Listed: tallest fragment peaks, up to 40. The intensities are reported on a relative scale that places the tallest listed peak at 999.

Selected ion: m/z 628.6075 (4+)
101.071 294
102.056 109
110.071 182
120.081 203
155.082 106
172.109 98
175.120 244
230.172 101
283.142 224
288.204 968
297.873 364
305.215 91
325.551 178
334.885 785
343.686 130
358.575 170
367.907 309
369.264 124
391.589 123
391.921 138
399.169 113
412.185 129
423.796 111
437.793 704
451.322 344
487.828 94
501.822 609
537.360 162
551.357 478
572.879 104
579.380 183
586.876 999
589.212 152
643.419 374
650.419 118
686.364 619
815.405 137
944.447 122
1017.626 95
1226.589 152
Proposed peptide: [TMTpro]-K[TMTpro]HQVALPGQEEPWDIR (prob. 0.99)
Mods: a TMTpro tag on the N-terminus and a TMTpro tag on K1
Formula: C101[13C]14H181N27[15N]4O31
Share of listed intensity explained: 77%
Bonds covered: 11 of 15
Taxon: Mus musculus
Residues whose order the peaks leave open: P7-Q9, P12-D14
Fragment matches: 101.071 imm. Q, 102.056 imm. E, 110.071 imm. H, 155.082 PG internal, 175.120 y1, 283.142 PGQ internal, 288.204 y2, 305.215 cleaved tag, 334.885 b3^3, 343.686 y5^2, 367.907 b4^3, 369.264 b1^2, 391.589 b5^3, 391.921 b5^3 M+1, 399.169 PWD internal, 412.185 PGQE internal, 437.793 b2^2, 501.822 b3^2, 551.357 b4^2, 586.876 b5^2, 643.419 b6^2, 686.364 y5, 815.405 y6, 944.447 y7, 1226.589 y10

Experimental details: The material is from Mus musculus. Proteins were proteolysed with trypsin. Mass spectrometer: Orbitrap Fusion Lumos.